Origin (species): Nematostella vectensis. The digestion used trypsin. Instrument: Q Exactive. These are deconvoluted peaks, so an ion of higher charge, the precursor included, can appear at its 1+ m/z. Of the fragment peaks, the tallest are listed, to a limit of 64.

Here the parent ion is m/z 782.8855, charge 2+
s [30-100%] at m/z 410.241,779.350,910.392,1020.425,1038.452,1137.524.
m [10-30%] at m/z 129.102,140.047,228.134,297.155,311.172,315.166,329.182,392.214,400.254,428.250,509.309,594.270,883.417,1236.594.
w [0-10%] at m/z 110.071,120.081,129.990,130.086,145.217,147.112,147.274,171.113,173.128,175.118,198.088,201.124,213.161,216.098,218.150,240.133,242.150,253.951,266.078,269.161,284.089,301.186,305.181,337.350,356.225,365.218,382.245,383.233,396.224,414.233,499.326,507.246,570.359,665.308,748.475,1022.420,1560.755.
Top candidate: LGGTVVQMNASDSSAK - 99%
Modifications: none | Chemical formula: C63H109N19O25S | Precursor mass error: +0.1 ppm | Intensity explained: 73% | Backbone bonds with an ion: 14 of 15 | Protein match: Multifunctional protein CAD (NEMVEDRAFT_v1g189113, A7SF31) | Measured neutral mass: 1563.756 Da | Residues whose order the peaks leave open: L1-G2
Ions assigned: 1137.524 y11, 1038.452 y10, 910.392 y9, 410.241 b5-18, 779.350 y8, 311.172 b4-18, 129.102 y1-18, 428.250 b5, 315.166 internal GGTV, 400.254 a5, 228.134 b3, 509.309 b6-18, 392.214 y4, 594.270 y6, 1236.594 y12, 329.182 b4, 171.113 b2, 665.308 y7, 147.112 y1, 201.124 y2-17, 301.186 a4, 305.181 y3, 507.246 y5, 218.150 y2, 198.088 internal GGT-18, 216.098 internal GGT, 130.086 y1-17